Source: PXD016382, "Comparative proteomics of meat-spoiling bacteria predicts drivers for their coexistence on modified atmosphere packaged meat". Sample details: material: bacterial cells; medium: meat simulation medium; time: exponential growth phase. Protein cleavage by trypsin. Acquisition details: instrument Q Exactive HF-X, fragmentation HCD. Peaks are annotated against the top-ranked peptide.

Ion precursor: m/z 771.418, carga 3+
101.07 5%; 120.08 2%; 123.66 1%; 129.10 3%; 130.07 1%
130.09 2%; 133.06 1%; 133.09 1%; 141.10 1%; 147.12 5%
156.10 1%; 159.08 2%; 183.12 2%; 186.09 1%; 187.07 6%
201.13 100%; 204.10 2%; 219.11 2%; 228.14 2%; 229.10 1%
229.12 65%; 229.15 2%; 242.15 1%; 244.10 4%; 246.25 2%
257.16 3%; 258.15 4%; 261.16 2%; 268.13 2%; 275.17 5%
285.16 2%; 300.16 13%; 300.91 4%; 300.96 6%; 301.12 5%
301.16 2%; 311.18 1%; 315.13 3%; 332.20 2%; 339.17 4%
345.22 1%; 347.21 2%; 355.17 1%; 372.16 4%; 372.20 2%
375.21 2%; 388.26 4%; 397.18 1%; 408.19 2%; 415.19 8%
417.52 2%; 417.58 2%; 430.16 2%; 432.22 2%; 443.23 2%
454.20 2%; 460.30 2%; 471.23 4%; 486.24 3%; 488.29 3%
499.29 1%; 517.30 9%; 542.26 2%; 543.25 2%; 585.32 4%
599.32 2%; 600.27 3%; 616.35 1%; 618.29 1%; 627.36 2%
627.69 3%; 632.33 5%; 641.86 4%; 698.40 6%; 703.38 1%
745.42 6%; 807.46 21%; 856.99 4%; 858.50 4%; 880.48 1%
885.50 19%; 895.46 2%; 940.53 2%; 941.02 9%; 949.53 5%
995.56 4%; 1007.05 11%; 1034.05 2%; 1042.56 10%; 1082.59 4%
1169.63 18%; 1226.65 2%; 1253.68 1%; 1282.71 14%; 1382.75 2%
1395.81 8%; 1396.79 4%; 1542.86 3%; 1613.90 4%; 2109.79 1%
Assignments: [(101.07, "immonium Q"), (120.08, "immonium F"), (129.10, "y1-H2O"), (130.09, "y1-NH3"), (147.12, "y1"), (159.08, "internal AD-CO"), (186.09, "internal QG"), (187.07, "internal AD"), (201.13, "a2"), (219.11, "internal AF"), (228.14, "internal GVA"), (229.12, "b2"), (242.15, "internal LQ"), (244.10, "internal DQ"), (257.16, "y2-H2O"), (258.15, "y2-NH3"), (261.16, "internal FL"), (275.17, "y2"), (285.16, "internal QGV"), (300.16, "b3"), (301.12, "internal DQG"), (315.13, "internal ADQ"), (332.20, "internal AFL"), (372.16, "internal ADQG"), (375.21, "internal GVAF"), (388.26, "y3"), (397.18, "b4-H2O"), (415.19, "b4"), (499.29, "y4-H2O"), (517.30, "y4"), (543.25, "b5"), (585.32, "y10^2"), (600.27, "b6"), (632.33, "y5"), (641.86, "y11^2"), (698.40, "y12^2"), (745.42, "y6"), (807.46, "y14^2"), (856.99, "y15^2"), (858.50, "y7"), (885.50, "y16^2"), (940.53, "y17-H2O^2"), (941.02, "y17-NH3^2"), (949.53, "y17^2"), (995.56, "y8"), (1007.05, "y18^2"), (1034.05, "y19-NH3^2"), (1042.56, "y19^2"), (1082.59, "y9"), (1169.63, "y10"), (1282.71, "y11"), (1395.81, "y12"), (1542.86, "y13"), (1613.90, "y14")]
What it could be:
  DLADQGVAFLISSHLLDELQK - 99%
Modified residues: none | Formula: C103H166N26O34 | Explained intensity: 82% | Bond coverage: 19 of 20 | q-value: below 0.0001